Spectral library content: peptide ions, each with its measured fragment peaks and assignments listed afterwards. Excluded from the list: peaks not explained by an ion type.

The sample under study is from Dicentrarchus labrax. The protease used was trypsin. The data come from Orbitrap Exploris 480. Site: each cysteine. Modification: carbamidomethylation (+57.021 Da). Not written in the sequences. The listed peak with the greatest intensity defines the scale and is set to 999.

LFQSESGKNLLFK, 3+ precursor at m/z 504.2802
120.081	999	Imm-F
129.102	214	y1-H2O
130.086	95	y1-NH3
147.113	251	y1
186.124	17	internal-GK
188.103	25	internal-QS-CO
189.087	30	internal-SE-CO
198.088	32	internal-QS-H2O
199.071	23	internal-SE-H2O
216.097	47	internal-QS
217.082	39	internal-SE
233.165	601	a2
261.160	104	b2
276.135	145	internal-FQ
276.171	27	y2-H2O
294.181	305	y2
363.168	22	internal-FQS
407.267	46	y3
453.773	65	y8++
509.296	30	y9-H2O++
520.351	24	y4
552.806	38	y10-H2O++
561.812	194	y10++
616.835	272	y11-H2O++
617.331	595	y11-NH3++
625.841	155	y11++
634.393	54	y5
690.365	23	y12-H2O++
699.376	185	y12++
762.492	23	y6
819.506	82	y7
906.542	152	y8
991.478	27	b9
1035.588	72	y9
1087.537	28	b10-NH3
1104.574	53	b10
1105.596	35	y10-NH3
1122.612	231	y10
Certainty: high, 99%

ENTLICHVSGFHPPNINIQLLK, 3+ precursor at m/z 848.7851
120.081	532	Imm-F
129.102	798	y1-H2O
130.086	296	y1-NH3
133.043	177	Imm-C(cam)
147.113	689	y1
187.144	334	y3++
215.139	237	internal-TL
216.099	138	a2
226.083	180	b2-H2O
244.095	178	b2
260.197	371	y2
327.129	339	b3-H2O
345.140	333	b3
440.216	284	b4-H2O
458.226	154	b4
575.355	999	y10++
842.785	157	precursor-H2O+++
843.119	342	precursor-NH3+++
907.516	212	y16++
957.469	141	b17-NH3++
965.970	210	b17++
967.465	218	b8
987.525	483	y17++
1022.520	180	b18++
1044.073	274	y18++
1052.657	269	y9
1086.547	209	b19++
1149.707	692	y10
1258.591	186	b11
1395.645	307	b12
Certainty: high, 99%

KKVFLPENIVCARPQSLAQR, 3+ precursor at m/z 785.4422
120.081	40	Imm-F
129.102	453	b2++
133.043	27	Imm-C(cam)
175.120	82	y1
228.170	36	internal-KV
240.171	27	b2-NH3
247.144	37	internal-VF
257.197	155	b2
338.254	47	b3-H2O
356.265	116	b3
488.319	33	internal-KVFL
503.334	48	b4
588.422	43	a5
616.418	205	b5
700.390	25	b12++
742.745	68	y19+++
743.075	125	y19+++ 13C
756.909	39	y13++
757.405	51	y13++ 13C
779.432	24	precursor-H2O+++
779.771	47	precursor-NH3+++
799.441	42	y7
821.426	27	y14++
861.443	45	y15-NH3++
869.955	999	y15++
926.501	217	y16++
991.530	22	y17-NH3++
1000.031	500	y17++
1049.570	539	y18++
1113.625	69	y19++
1169.587	26	y10-NH3
Certainty: high, 99%

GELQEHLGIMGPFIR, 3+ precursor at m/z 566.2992
120.081	623	Imm-F
159.077	788	a2
175.119	999	y1
187.071	509	b2
266.667	266	y4++
288.202	228	y2
435.273	174	y3
532.326	461	y4
570.816	215	y10++
589.347	904	y5
720.390	763	y6
755.915	198	y13++
864.424	303	b8
890.494	674	y8
977.506	156	b9
1003.580	321	y9
Certainty: high, 99%